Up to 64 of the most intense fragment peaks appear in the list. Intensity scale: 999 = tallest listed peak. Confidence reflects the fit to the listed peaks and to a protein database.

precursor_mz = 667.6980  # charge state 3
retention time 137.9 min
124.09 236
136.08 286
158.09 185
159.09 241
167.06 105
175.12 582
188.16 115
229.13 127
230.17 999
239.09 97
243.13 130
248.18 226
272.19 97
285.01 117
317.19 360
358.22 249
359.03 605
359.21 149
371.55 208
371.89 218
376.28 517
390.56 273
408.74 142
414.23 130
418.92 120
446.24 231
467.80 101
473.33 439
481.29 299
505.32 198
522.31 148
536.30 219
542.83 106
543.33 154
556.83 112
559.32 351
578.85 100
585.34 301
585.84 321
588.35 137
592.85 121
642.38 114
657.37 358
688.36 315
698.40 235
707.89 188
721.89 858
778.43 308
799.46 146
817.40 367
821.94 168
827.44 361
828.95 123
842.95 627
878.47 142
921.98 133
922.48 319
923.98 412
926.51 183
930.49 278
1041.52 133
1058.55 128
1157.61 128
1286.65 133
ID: [TMT6plex]-ESLREVQLEELEAAR
Confidence: very high, 99%
Modifications: a TMT 6/10/11-plex tag on the N-terminus
Molecular formula: C82[13C]4H146N23[15N]O30
Precursor error: -1.0 ppm
Share of listed intensity explained: 51%
Bonds covered: 13 of 14
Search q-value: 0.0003
Protein: Galactokinase (GALK1, P51570)
Residues: 253-267
Protein's organism: Homo sapiens
Precursor neutral mass: 2000.072 Da
Fragment annotation: y1 = 175.12, y3 = 317.19, y6 = 688.36, y7 = 817.40, y8 = 930.49, y9 = 1058.55, y10 = 1157.61, y11 = 1286.65, y14(2+) = 821.94, b1 = 359.21, b2 = 446.24, b4(2+) = 358.22, b7(2+) = 536.30, b8(2+) = 592.85, b9(2+) = 657.37, b10(2+) = 721.89, b11(2+) = 778.43, b12(2+) = 842.95, b13(2+) = 878.47, y1-17 = 158.09, y2-17 = 229.13, y9-17 = 1041.52, b4-17 = 698.40, b5-17 = 827.44, b5-17(2+) = 414.23, b6-17 = 926.51, internal LE = 243.13, whole tag = 230.17

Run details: The specimen is from Homo sapiens. The sample: material: lung tissue; clinical group: never-smoker lung adenocarcinoma without EGFR or ALK alteration; extract: tryptic peptides, high-pH reversed-phase fraction, global proteome; fraction: 14. The protease here was trypsin. Spectra from Q Exactive, fragmentation method HCD.